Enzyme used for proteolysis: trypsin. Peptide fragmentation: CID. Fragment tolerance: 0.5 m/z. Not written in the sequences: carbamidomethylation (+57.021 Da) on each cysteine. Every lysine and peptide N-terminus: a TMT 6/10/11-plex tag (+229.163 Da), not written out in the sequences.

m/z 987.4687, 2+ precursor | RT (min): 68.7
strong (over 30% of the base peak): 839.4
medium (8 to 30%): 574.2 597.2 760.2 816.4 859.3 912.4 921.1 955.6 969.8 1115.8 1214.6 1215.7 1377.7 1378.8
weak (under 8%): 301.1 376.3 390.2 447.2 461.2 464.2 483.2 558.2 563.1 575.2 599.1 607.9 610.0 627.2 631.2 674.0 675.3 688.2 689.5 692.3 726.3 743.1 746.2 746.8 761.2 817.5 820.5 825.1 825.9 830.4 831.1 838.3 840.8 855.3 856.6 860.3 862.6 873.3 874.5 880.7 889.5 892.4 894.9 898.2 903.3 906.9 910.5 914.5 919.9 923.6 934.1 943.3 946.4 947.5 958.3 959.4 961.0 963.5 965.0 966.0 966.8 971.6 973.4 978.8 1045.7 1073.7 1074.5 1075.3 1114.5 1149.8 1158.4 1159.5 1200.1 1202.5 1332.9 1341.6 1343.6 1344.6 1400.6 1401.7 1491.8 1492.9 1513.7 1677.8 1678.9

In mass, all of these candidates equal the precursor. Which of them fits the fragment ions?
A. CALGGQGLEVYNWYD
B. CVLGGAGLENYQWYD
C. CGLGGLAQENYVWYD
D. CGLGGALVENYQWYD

A
Count the b and y ions that match: 20 for A, 4 for B, 8 for C and 6 for D.

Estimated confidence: near certain
Explained peaks: [(461.2, "b2"), (483.2, "y3"), (574.2, "b3"), (575.2, "b3 M+1"), (597.2, "y4"), (631.2, "b4"), (688.2, "b5"), (760.2, "y5"), (761.2, "y5 M+1"), (816.4, "b6"), (817.5, "b6 M+1"), (839.4, "b13 2+"), (855.3, "b7-H2O"), (859.3, "y6"), (860.3, "y6 M+1"), (873.3, "b7"), (874.5, "b7 M+1"), (1158.4, "y9"), (1159.5, "y9 M+1"), (1214.6, "b10"), (1215.7, "b10 M+1"), (1343.6, "y11"), (1344.6, "y11 M+1"), (1377.7, "b11"), (1378.8, "b11 M+1"), (1400.6, "y12"), (1401.7, "y12 M+1"), (1491.8, "b12"), (1492.9, "b12 M+1"), (1677.8, "b13"), (1678.9, "b13 M+1")]